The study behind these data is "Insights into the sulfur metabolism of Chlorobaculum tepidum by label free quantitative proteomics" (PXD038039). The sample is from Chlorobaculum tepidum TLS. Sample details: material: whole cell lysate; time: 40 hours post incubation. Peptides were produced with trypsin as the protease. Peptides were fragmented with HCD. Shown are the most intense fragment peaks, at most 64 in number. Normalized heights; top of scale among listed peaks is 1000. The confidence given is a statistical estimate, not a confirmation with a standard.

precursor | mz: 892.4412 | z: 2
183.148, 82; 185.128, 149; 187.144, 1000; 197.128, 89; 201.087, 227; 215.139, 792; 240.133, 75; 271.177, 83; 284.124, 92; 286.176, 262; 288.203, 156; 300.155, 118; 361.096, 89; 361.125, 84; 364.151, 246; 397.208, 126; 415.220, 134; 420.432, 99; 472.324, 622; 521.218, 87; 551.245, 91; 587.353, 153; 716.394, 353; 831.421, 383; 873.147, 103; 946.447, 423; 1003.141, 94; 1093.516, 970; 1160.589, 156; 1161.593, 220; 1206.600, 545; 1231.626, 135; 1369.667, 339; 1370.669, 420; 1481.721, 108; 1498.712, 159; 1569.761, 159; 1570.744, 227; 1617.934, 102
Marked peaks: {"y2": 288.20, "y4": 472.32, "y5": 587.35, "y6": 716.39, "y7": 831.42, "y8": 946.45, "y9": 1093.52, "y10": 1206.60, "y11": 1369.67, "y12": 1498.71, "b2": 215.14, "b3": 286.18, "b4": 415.22, "y2-NH3": 271.18, "b2-H2O": 197.13, "b4-H2O": 397.21, "a2": 187.14, "internal LA": 185.13, "internal AE": 201.09, "internal DAL": 300.16, "internal AEY": 364.15, "y11 isotope": 1370.67}
Proposed peptide: TLAEYLFDDEDALIR
Estimated probability: 99%
Not ruled out: none
Calculated mass: 1782.8676 Da | Precursor error: +0.1 ppm | Matched intensity: 79% | Bond coverage: 11 of 14 | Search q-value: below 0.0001 | Taxon: Chlorobaculum tepidum | Precursor neutral mass: 1782.868 Da